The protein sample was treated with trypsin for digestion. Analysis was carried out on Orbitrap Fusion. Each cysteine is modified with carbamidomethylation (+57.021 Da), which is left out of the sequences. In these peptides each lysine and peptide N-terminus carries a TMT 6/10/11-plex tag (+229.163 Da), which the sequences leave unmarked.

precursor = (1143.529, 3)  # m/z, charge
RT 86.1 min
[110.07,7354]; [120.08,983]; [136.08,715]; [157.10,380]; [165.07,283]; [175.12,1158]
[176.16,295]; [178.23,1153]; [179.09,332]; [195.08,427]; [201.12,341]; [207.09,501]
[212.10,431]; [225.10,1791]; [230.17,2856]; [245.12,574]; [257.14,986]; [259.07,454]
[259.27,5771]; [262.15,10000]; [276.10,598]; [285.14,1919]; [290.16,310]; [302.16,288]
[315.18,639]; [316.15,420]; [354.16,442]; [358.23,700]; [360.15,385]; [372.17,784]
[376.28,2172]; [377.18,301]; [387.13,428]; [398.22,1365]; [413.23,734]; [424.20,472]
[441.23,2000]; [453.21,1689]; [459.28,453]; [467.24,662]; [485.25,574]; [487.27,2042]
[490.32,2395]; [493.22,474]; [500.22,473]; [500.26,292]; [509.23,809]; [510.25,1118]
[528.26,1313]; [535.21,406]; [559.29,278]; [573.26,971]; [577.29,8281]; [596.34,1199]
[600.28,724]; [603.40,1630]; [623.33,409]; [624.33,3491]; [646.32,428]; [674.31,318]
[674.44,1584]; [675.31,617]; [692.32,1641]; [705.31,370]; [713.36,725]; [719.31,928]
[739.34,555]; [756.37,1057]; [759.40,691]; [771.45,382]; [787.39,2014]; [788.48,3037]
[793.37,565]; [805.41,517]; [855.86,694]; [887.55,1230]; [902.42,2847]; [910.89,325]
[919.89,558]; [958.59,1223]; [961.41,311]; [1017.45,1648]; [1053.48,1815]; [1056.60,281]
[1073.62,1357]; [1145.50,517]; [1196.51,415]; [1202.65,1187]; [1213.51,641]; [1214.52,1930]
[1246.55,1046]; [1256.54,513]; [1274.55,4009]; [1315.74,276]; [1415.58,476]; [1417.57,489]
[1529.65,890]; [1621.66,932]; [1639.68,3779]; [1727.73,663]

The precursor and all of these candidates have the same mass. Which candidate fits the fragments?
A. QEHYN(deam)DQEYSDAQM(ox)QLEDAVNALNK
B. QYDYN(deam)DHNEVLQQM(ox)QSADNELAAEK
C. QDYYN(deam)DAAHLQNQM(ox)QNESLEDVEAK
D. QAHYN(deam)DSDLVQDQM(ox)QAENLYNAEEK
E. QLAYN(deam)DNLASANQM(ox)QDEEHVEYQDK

A
Matched b and y ions by option: 24 for A, 3 for B, 2 for C, 2 for D and 2 for E.

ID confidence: fairly confident, 90%
Ions assigned: {"y(1) +K": 376.28, "y(2) +N": 490.32, "y(3) +L": 603.40, "y(4) +A": 674.44, "y(5) +N": 788.48, "y(6) +V": 887.55, "y(7) +A": 958.59, "y(8) +D": 1073.62, "y(9) +E": 1202.65, "y(10) +L": 1315.74, "b(1) +Q": 358.23, "b(2) +E": 487.27, "b(3) +H": 624.33, "b(4) +Y": 787.39, "b(5) +N(deam)": 902.42, "b(6) +D": 1017.45, "b(6)(2+)": 509.23, "b(7) +Q": 1145.50, "b(7)(2+)": 573.26, "b(8) +E": 1274.55, "b(9)(2+) +Y": 719.31, "b(11) +SD": 1639.68, "b(12)(2+) +A": 855.86, "b(13)(2+) +Q": 919.89, "y(5)-NH3": 771.45, "b(6)-H2O(2+)": 500.22, "b(8)-H2O": 1256.54, "b(11)-H2O": 1621.66, "b(13)-H2O(2+)": 910.89, "a(2)": 459.28, "a(3)": 596.34, "a(4)": 759.40, "a(8)": 1246.55, "internal QM(ox)": 276.10, "imm H": 110.07, "imm Y": 136.08, "whole tag": 230.17}